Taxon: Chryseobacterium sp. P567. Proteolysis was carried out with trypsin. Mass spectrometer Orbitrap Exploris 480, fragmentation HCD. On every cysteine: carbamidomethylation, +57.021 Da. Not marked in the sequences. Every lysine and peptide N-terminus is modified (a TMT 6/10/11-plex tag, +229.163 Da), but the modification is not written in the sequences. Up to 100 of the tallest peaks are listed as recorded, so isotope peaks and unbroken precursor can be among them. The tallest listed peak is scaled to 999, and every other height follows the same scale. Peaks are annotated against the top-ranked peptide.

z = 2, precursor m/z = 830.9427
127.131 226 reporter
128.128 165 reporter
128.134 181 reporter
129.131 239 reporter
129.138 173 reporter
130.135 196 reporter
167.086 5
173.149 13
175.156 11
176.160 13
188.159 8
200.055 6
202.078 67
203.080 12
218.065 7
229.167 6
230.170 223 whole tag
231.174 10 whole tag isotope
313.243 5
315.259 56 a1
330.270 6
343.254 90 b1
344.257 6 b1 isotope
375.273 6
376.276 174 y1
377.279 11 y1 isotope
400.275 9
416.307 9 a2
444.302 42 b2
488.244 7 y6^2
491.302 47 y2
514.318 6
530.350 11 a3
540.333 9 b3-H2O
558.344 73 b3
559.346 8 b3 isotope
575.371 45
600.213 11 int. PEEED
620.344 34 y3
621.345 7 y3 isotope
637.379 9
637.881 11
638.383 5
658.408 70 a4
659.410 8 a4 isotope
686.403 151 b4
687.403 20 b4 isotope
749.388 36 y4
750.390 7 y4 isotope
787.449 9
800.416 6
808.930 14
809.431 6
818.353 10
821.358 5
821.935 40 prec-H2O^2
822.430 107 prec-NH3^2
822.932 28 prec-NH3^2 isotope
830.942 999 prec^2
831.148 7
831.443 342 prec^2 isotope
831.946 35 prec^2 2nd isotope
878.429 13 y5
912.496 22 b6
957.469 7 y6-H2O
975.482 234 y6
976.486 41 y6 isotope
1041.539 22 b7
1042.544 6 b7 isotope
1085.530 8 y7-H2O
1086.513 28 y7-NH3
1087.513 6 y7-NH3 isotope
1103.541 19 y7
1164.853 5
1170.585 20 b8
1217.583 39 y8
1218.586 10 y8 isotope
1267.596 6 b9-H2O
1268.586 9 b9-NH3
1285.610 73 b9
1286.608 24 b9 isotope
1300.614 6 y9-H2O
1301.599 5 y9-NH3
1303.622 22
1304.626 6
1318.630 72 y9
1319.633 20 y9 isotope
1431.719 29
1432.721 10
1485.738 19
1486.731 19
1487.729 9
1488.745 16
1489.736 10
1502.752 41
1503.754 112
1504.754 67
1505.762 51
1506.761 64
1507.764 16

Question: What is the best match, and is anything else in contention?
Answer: LTNQPEEEDK (99%)

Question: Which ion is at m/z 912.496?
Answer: You are looking at b6 at m/z 912.496, which corresponds to the first 6 residues (LTNQPE), charge 1+.

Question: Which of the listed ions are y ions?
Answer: y1, y2, y3, y4, y5, y6, y7, y8 and y9.

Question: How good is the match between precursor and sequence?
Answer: The m/z should be 830.9433 in theory, so the error is -0.8 ppm.